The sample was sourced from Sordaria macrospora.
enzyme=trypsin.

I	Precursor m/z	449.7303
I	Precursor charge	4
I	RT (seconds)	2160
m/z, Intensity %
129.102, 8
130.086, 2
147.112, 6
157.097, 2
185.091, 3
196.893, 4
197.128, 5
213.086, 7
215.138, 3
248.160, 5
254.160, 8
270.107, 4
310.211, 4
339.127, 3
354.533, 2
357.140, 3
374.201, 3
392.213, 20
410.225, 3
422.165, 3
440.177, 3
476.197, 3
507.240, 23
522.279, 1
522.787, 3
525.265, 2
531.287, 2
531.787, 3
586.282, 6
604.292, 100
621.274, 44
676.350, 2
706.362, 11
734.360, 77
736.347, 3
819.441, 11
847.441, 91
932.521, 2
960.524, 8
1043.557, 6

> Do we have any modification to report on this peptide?
No, there is none to report.

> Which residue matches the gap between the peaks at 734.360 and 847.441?
The step is 113.081; leucine or isoleucine (L/I) has residue mass 113.084 and matches it.

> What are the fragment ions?
147.112  y1 +K
248.160  y2 +T
392.213  y4 +GS
507.240  y5 +D
604.292  y6 +P
254.160  b2 +RP
621.274  b5 +HDD
734.360  b6 +I
847.441  b7 +L
960.524  b8 +I
531.287  b9 2+ +T
354.533  b9 3+
129.102  y1-H2O
130.086  y1-NH3
374.201  y4-H2O
586.282  y6-H2O
1043.557  b9-H2O
522.279  b9-H2O 2+
706.362  a6
819.441  a7
185.091  PD-CO internal
197.128  IT-H2O internal
213.086  PD internal
215.138  IT internal
270.107  PDG internal
357.140  PDGS internal

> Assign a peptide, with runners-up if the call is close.
  RPHDDILITMPDGSTK (confidence 99%)

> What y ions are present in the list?
y1, y2, y4, y5 and y6.

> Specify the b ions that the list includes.
b2, b5, b6, b7, b8 and b9.